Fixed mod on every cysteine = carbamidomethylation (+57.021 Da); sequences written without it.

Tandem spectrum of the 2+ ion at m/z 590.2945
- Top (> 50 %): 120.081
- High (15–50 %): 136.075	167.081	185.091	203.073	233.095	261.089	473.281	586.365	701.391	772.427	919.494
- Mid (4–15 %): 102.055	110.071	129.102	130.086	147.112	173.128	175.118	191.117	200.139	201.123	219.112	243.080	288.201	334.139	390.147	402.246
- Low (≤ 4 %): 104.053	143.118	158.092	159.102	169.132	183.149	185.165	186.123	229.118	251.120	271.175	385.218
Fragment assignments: 175.118 = y1 +R | 288.201 = y2 +I | 402.246 = y3 +N | 473.281 = y4 +A | 586.365 = y5 +I | 701.391 = y6 +D | 772.427 = y7 +A | 919.494 = y8 +F | 261.089 = b2 +EM | 158.092 = y1-NH3 | 271.175 = y2-NH3 | 385.218 = y3-NH3 | 243.080 = b2-H2O | 390.147 = b3-H2O | 102.055 = a1 | 233.095 = a2 | 191.117 = int FA-CO | 201.123 = int DI-CO | 219.112 = int FA | 229.118 = int DI | 334.139 = int FAD | 104.053 = M immonium | 120.081 = F immonium
Putative peptide: EMFADIANIR [99%]
PTMs: none
Precursor mass error: -0.8 ppm
Bond coverage: 8 of 9
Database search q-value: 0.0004
Precursor neutral mass: 1178.574 Da
Residues the ladder does not order: E1-M2

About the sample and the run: Enzymatic digestion was performed using trypsin. Instrument = Q Exactive. These are deconvoluted peaks, so an ion of higher charge, the precursor included, can appear at its 1+ m/z.